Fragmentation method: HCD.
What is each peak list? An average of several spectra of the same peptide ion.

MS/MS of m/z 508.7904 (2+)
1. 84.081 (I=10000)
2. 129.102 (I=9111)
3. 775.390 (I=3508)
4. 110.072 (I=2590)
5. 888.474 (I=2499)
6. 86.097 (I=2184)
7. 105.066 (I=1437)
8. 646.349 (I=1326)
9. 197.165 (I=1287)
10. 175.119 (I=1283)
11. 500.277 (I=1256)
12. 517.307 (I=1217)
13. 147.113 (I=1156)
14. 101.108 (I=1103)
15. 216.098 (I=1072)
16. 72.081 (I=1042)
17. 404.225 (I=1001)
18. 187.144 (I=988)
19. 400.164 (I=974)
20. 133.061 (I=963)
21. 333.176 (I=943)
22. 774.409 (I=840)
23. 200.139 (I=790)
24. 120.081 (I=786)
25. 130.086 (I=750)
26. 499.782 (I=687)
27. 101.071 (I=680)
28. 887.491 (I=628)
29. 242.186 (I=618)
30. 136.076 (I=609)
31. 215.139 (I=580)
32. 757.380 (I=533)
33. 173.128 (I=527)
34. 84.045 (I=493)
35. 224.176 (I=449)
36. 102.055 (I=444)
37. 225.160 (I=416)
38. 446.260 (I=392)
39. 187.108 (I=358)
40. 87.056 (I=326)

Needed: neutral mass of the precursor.
The value is 1015.566 Da, the product of (m/z − 1.00728) and 2.

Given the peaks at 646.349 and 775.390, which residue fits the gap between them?
The two peaks differ by 129.041; this matches glutamine (Q) with deamidation, residue mass 129.043.

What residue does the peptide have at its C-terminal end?
R = arginine.

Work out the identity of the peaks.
{"y1 +R": 175.119, "y4 +GAT": 404.225, "y5 +L": 517.307, "y6 +E": 646.349, "y7 +Q[Deamidated]": 775.390, "y8 +L": 888.474, "b2 +KL": 242.186, "b4 +Q[Deamidated]E": 500.277, "y7-H2O": 757.380, "b2-H2O": 224.176, "b2-NH3": 225.160, "a1": 101.108, "p-H2O++": 499.782, "imm. E-H2O": 84.045, "imm. K-NH3": 84.081, "imm. L/I": 86.097, "imm. E": 102.055}

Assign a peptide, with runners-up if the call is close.
KLQ[Deamidated]ELGATR
Certainty: secure, 99%
Other possibilities: none close

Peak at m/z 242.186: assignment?
Ion b2 is the peak at m/z 242.186: the first 2 residues (KL), charge 1+.

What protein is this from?
Large ribosomal subunit protein uL18 (rplR, P0C018), residues 17 to 25.

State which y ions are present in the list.
y1, y4, y5, y6, y7 and y8.

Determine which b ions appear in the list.
b2 and b4.